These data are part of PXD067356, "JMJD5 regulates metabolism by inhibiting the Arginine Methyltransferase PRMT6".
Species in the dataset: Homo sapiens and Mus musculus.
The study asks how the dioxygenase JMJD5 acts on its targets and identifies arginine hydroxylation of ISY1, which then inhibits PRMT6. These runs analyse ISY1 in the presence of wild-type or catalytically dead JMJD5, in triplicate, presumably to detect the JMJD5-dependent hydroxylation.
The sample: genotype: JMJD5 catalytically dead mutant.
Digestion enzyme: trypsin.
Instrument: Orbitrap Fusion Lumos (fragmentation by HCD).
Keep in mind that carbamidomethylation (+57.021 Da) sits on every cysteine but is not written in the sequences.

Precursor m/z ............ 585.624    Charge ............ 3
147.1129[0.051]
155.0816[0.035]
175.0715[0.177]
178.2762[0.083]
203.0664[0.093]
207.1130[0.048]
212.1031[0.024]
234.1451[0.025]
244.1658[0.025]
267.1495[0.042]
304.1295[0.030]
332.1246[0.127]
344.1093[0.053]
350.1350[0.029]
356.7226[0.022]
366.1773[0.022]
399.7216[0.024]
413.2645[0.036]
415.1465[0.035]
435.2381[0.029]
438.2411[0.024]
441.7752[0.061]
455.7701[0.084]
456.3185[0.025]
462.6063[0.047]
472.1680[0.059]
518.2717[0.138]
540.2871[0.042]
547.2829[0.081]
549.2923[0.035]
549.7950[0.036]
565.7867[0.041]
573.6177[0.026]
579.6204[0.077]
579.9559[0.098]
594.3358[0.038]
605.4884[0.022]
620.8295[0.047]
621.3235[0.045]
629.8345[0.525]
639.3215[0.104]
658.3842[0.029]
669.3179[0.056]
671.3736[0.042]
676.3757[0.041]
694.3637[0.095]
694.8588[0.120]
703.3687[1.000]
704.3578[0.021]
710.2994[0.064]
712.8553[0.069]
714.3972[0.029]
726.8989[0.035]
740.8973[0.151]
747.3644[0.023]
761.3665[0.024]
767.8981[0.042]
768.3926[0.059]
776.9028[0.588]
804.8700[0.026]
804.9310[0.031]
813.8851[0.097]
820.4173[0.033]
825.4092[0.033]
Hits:
1. DSFFSNISRSRSHSK [90%]
Formula: C74H115N25O25 | Theoretical neutral mass: 1753.8496 Da | Matched intensity: 65% | Bonds covered: 6 of 14 | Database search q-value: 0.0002 | Organism: Homo sapiens | Neutral mass: 1753.850 Da | Order taken from the database: S5-H13
Assignments:
| m/z | ion |
|---|---|
| 147.1129 | y1 |
| 175.0715 | a2 |
| 203.0664 | b2 |
| 234.1451 | y2 |
| 332.1246 | b3-H2O |
| 350.1350 | b3 |
| 518.2717 | y13+++ |
| 547.2829 | y14+++ |
| 579.6204 | p-H2O+++ |
| 579.9559 | p-H2O+++ 13C |
| 620.8295 | y11-H2O++ |
| 621.3235 | y11-NH3++ |
| 629.8345 | y11++ |
| 694.3637 | y12-H2O++ |
| 694.8588 | y12-NH3++ |
| 703.3687 | y12++ |
| 761.3665 | b13++ |
| 767.8981 | y13-H2O++ |
| 768.3926 | y13-NH3++ |
| 776.9028 | y13++ |
| 820.4173 | y14++ |